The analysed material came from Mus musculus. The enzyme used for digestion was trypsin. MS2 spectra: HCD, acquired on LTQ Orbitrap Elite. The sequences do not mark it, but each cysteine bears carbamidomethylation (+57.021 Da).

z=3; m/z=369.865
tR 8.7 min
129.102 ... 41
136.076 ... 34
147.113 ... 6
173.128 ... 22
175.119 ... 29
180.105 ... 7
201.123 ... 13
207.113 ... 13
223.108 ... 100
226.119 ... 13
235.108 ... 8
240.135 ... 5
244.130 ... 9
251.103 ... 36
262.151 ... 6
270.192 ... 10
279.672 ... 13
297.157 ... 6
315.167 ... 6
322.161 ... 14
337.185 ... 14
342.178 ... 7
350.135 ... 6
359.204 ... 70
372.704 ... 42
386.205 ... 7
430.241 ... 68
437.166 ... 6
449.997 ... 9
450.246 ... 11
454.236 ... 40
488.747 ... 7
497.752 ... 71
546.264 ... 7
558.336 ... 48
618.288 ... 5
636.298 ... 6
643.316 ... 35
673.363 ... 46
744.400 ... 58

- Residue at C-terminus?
  R, that is, arginine.

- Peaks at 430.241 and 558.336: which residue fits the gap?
  Difference 128.095, in line with lysine (K) (residue mass 128.095).

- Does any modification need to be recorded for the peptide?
  No, none to report.

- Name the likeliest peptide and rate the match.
  1) ISYADKAPSR (99%)

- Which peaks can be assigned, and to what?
  136.076 → immonium Y
173.128 → a2
175.119 → y1
180.105 → y3²⁺
201.123 → b2
207.113 → y4-NH3²⁺
223.108 → SY-CO internal
235.108 → YA internal
244.130 → DK internal
251.103 → SY internal
262.151 → y2
279.672 → y5²⁺
315.167 → ADK internal
337.185 → y6²⁺
342.178 → y3-NH3
350.135 → YAD internal
359.204 → y3
372.704 → y7²⁺
386.205 → ADKA internal
430.241 → y4
437.166 → SYAD internal
454.236 → y8²⁺
488.747 → y9-H2O²⁺
497.752 → y9²⁺
558.336 → y5
673.363 → y6
744.400 → y7

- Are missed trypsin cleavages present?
  Uncut after K6; total 1.

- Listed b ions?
  b2.

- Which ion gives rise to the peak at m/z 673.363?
  The ion y6 gives the peak at m/z 673.363; it corresponds to the last 6 residues (DKAPSR), charge 1+.

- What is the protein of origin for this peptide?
  Structural maintenance of chromosomes protein 5 (Smc5, Q8CG46), residues 543 to 552.